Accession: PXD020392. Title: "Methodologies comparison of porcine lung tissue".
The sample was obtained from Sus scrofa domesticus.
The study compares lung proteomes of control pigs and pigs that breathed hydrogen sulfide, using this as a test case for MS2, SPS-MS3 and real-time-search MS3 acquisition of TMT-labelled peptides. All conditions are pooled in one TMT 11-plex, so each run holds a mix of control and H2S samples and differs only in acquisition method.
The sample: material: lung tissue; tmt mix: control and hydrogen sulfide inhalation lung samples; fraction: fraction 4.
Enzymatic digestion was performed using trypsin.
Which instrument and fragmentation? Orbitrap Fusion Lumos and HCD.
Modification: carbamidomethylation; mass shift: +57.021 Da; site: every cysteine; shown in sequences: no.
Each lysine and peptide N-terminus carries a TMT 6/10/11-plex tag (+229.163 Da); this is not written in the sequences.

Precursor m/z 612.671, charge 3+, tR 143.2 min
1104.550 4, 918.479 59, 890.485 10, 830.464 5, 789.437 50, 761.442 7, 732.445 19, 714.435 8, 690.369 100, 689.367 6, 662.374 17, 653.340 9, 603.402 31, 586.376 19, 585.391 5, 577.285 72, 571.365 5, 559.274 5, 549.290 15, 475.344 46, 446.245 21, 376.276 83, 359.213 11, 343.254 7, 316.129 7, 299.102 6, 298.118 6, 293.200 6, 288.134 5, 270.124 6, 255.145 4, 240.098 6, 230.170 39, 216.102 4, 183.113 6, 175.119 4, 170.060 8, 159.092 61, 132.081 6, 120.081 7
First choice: ESMLVEWEQVK, 99%
Formula: C77[13C]8H136N16[15N]2O24S; Measured neutral mass: 1834.991 Da; Order not shown by the fragments: none
Peaks accounted for:
* 690.369 = b(4)
* 376.276 = y(1)
* 577.285 = b(3)
* 159.092 = imm. W
* 918.479 = b(6)
* 789.437 = b(5)
* 475.344 = y(2)
* 230.170 = intact tag
* 603.402 = y(3)
* 446.245 = b(2)
* 586.376 = y(3)-NH3
* 732.445 = y(4)
* 662.374 = a(4)
* 549.290 = a(3)
* 359.213 = b(1)
* 890.485 = a(6)
* 714.435 = y(4)-H2O
* 761.442 = a(5)
* 316.129 = internal-EW
* 298.118 = internal-EW-H2O
* 288.134 = internal-EW-CO
* 585.391 = y(3)-H2O
* 559.274 = b(3)-H2O
* 1104.550 = b(7)